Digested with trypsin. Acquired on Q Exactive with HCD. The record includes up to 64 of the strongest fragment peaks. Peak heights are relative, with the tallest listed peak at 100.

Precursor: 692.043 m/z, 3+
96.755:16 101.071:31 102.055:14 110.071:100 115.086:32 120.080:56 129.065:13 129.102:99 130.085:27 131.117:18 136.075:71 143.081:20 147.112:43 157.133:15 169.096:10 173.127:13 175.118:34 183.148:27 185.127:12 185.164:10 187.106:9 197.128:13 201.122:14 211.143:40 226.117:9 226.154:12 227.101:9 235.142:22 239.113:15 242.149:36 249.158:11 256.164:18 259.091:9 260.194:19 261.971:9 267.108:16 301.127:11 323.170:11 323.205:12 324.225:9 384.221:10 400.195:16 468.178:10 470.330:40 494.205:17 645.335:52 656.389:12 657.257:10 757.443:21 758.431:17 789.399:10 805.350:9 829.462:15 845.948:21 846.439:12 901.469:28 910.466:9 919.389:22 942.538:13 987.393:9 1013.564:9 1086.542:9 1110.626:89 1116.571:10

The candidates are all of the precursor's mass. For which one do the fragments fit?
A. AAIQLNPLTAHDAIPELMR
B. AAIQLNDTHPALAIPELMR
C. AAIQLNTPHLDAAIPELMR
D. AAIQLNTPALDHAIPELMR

B fits best. Looking at matched b and y ions, we get 10 for A, 13 for B, 10 for C and 10 for D.

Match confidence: 0.99
Peak assignments: 101.07 (Q immonium); 102.06 (E immonium); 110.07 (H immonium); 115.09 (a2); 143.08 (b2); 175.12 (y1); 256.16 (b3); 323.17 (y5++); 384.22 (b4); 468.18 (internal NDTH); 645.34 (y5); 758.43 (y6); 789.40 (y14++); 829.46 (y7); 845.95 (y15++); 901.47 (y16-NH3++); 942.54 (y8); 1013.56 (y9); 1110.63 (y10)